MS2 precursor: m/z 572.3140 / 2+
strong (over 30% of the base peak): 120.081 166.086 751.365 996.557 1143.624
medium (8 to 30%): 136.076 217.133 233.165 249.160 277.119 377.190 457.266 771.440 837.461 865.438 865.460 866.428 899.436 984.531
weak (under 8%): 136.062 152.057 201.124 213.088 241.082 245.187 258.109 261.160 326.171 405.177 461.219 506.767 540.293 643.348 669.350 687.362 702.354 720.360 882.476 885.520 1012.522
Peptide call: FPQKWPDLL
Certainty: near certain, 99%
Monoisotopic mass: 1142.6124 Da
Intensity explained: 56%
Backbone bonds with an ion: 6 of 8
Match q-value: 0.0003
Source protein: Exportin-2 (CSE1L, P55060)
Location: 123-131
Measured neutral mass: 1142.613 Da
Explained peaks: 996.557 [y8], 120.081 [F immonium], 1143.624 [precursor], 899.436 [b7], 984.531 [a8], 771.440 [y6], 217.133 [a2], 457.266 [y4], 882.476 [y7-NH3], 213.088 [internal-PD], 540.293 [internal-PQKW], 326.171 [internal-PDL], 245.187 [y2], 687.362 [b5], 1012.522 [b8], 669.350 [b5-H2O], 643.348 [y5], 506.767 [b8++]

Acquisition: This one is from Homo sapiens. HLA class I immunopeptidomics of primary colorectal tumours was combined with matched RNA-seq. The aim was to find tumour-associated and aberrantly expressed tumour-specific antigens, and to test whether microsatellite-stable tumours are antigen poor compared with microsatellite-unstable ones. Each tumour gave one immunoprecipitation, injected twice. Experimental condition: material: primary tumor tissue (rectum); clinical group: rectum adenocarcinoma; extract: HLA class I peptides (W6/32 immunoprecipitation). No protease step here; the peptides were measured undigested. The instrument in this experiment was Orbitrap Ascend.